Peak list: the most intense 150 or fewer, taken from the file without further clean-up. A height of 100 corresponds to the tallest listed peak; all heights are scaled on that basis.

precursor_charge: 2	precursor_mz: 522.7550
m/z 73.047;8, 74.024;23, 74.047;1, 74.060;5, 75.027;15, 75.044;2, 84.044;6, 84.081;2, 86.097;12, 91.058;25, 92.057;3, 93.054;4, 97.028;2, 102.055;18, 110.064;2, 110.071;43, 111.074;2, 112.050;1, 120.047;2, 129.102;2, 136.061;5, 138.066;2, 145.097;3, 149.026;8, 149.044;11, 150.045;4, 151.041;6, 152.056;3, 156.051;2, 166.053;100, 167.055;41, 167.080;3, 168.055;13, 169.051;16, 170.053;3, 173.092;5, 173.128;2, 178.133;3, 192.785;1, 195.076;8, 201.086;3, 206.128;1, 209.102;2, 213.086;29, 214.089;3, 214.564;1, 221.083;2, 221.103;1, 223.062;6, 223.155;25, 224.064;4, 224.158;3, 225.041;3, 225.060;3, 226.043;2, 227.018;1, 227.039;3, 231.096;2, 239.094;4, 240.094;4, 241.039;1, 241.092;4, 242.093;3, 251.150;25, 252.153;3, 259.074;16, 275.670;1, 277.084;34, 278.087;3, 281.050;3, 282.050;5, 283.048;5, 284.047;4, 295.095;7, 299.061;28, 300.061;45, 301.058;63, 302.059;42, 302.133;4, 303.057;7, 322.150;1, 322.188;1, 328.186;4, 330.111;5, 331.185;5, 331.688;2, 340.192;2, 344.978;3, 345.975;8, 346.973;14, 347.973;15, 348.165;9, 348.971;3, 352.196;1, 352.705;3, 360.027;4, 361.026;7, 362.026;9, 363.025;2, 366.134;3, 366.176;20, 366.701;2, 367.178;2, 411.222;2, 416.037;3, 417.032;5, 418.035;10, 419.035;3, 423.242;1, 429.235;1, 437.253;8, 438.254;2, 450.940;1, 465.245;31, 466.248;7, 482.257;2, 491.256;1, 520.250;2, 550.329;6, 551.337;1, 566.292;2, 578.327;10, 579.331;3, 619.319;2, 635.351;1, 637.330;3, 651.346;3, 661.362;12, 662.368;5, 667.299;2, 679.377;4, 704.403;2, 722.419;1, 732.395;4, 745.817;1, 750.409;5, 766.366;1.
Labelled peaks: y1 +M(+15.99) (166.053), y2 +E (295.095), y3 +A (366.134), b2 +HI (251.150), b3 +D (366.176), b4 +V (465.245), b5 +I (578.327), b6 +T (679.377), b6²⁺ (340.192), b7 +A (750.409), y2-CH4SO (231.096), y2-H2O (277.084), y3-CH4SO (302.133), b3-H2O (348.165), b6-H2O (661.362), b6-H2O²⁺ (331.185), b7-H2O (732.395), b7-H2O²⁺ (366.701), a2 (223.155), a5 (550.329), a7 (722.419), IDV internal (328.186), DVIT internal (429.235), imm T (74.060), imm E-H2O (84.044), imm L/I (86.097), imm E (102.055), imm H (110.071), imm H isotope (111.074), a2 isotope (224.158), b2 isotope (252.153), y2-H2O isotope (278.087), b6-H2O²⁺ isotope (331.688), b3 isotope (367.178), b4 isotope (466.248), a5 isotope (551.337), b5 isotope (579.331), b6-H2O isotope (662.368)
Putative peptide: HIDVITAEM(+15.99)
Certainty: confident
Other candidates: none
Monoisotopic mass: 1043.4957 Da
Explained intensity: 39%
Protein match: Structural maintenance of chromosomes protein 3 (SMC3, Q9UQE7)
Organism: Homo sapiens

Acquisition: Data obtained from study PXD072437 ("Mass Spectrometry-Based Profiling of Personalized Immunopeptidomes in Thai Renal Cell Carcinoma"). Sample species: Homo sapiens. Tissue pulverised and lysed; HLA class I complexes immunopurified with W6/32 antibody on Protein G; peptides eluted in 10% acetic acid; offline RP-HPLC into 11 pooled fractions; nano LC-MS/MS on Q Exactive, label-free. Sample details: material: kidney tumour tissue; clinical group: renal cell carcinoma; extract: HLA class I immunopeptides (W6/32 immunoprecipitation); fraction: 3. The spectra come from peptides that were not subjected to protease digestion. The instrument was Q Exactive HF.